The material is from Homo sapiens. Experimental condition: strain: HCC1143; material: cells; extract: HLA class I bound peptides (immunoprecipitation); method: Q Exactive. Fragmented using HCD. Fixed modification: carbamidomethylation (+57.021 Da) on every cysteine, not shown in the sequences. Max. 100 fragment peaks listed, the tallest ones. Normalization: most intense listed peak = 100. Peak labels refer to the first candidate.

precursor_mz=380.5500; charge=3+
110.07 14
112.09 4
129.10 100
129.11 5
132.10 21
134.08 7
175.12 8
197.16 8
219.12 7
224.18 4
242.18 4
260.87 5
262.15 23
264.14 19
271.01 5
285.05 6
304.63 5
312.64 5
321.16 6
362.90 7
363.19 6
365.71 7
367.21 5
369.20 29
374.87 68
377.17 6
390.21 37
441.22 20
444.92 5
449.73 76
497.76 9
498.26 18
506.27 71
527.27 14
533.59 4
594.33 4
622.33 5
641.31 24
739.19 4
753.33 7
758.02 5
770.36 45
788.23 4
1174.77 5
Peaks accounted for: [(175.12, "y1"), (262.15, "y2"), (390.21, "y3"), (527.27, "y4"), (264.14, "y4 2+"), (641.31, "y5"), (321.16, "y5 2+"), (770.36, "y6"), (449.73, "y7 2+"), (506.27, "y8 2+"), (242.18, "b2"), (312.64, "y5-NH3 2+"), (753.33, "y6-NH3"), (377.17, "y6-NH3 2+"), (441.22, "y7-NH3 2+"), (497.76, "y8-NH3 2+"), (224.18, "b2-H2O"), (367.21, "b6-NH3 2+"), (374.87, "parent-NH3 3+"), (110.07, "imm. H"), (112.09, "imm. R-NH3")]
Possible peptides: {"KLKENHQSR": "90%"}
Modified residues: none
Cleavages seen: 8 of 8
From protein: U3 small nucleolar RNA-associated protein 14 homolog A (UTP14A, Q9BVJ6)
Position in protein: 466-474
Protein's organism: Homo sapiens
Measured neutral mass: 1138.628 Da
Residues the ladder does not order: none